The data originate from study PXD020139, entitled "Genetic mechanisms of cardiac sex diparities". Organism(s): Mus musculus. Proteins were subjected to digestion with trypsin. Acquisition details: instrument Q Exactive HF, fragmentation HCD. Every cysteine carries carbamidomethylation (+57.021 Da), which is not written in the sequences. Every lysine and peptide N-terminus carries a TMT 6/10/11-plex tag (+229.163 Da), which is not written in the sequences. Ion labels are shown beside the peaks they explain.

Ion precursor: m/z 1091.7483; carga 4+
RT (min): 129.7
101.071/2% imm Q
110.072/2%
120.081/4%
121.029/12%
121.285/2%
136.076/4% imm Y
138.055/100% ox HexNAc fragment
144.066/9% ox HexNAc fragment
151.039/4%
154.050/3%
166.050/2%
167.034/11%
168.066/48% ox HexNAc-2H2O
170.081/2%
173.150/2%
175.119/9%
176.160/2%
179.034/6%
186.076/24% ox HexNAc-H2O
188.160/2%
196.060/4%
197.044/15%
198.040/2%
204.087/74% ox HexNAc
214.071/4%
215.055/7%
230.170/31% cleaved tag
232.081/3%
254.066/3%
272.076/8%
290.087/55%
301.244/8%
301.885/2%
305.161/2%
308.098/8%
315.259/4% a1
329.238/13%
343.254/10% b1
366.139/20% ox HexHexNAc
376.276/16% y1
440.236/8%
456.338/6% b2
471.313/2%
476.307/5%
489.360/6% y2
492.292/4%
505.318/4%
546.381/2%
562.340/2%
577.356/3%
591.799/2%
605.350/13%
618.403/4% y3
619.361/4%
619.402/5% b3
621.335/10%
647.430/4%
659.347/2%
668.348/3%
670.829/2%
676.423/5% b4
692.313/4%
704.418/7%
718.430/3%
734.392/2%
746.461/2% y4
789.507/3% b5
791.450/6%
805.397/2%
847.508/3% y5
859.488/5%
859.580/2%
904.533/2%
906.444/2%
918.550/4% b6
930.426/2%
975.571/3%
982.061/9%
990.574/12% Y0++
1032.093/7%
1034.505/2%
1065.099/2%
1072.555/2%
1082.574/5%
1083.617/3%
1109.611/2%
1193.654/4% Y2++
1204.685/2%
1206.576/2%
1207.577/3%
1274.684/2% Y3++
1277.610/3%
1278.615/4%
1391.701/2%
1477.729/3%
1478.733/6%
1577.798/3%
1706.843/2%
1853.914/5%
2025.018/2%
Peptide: ILYGLENTTQELK carrying about 2384 Da of N-glycan of unsettled composition
Confidence in the match: 0.90